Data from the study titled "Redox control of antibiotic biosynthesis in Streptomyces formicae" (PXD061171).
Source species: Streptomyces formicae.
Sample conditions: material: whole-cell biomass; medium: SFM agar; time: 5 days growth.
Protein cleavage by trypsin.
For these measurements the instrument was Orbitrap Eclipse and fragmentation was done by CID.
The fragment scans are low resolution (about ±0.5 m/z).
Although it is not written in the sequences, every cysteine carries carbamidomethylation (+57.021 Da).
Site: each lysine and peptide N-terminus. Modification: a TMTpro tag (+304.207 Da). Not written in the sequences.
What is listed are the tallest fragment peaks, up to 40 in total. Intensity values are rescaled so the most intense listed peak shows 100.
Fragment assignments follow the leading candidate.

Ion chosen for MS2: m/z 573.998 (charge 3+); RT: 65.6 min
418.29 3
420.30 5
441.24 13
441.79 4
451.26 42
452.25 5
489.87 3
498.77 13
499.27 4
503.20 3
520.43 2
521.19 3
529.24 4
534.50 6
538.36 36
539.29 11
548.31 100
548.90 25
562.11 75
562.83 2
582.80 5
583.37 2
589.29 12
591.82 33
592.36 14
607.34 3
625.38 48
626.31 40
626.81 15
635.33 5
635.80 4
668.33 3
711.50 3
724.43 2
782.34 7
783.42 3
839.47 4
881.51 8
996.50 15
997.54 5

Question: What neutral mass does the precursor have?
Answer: From (m/z − 1.00728) × 3 we get 1718.972 Da.

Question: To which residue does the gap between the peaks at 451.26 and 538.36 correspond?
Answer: The peaks are 87.10 apart, matching serine (S) with residue mass 87.03.

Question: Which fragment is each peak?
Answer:
  451.26 y1+ +K
  538.36 y2+ +S
  625.38 y3+ +S
  724.43 y4+ +V
  839.47 y5+ +D
  420.30 y5++
  418.29 b1+ +L
  668.33 b3+ +SY
  782.34 b5+ +GG
  881.51 b6+ +V
  441.24 b6++
  996.50 b7+ +D
  548.31 b8++ +V
  591.82 b9++ +S
  635.33 b10++ +S
  607.34 y3-H2O+
  582.80 b9-H2O++
  498.77 b7++ or y7++
  626.81 b10-H2O++ or b10-NH3++
  452.25 y1+ 13C
  539.29 y2+ 13C
  783.42 b5+ 13C
  997.54 b7+ 13C

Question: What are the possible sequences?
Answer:
- LSYGGVDVSSK (0.99)

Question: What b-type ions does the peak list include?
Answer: b1, b3, b5, b6, b7, b8, b9 and b10.

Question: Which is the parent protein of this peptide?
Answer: GH18 domain-containing protein (KY5_6635, A0A291QJM9), residues 213 to 223.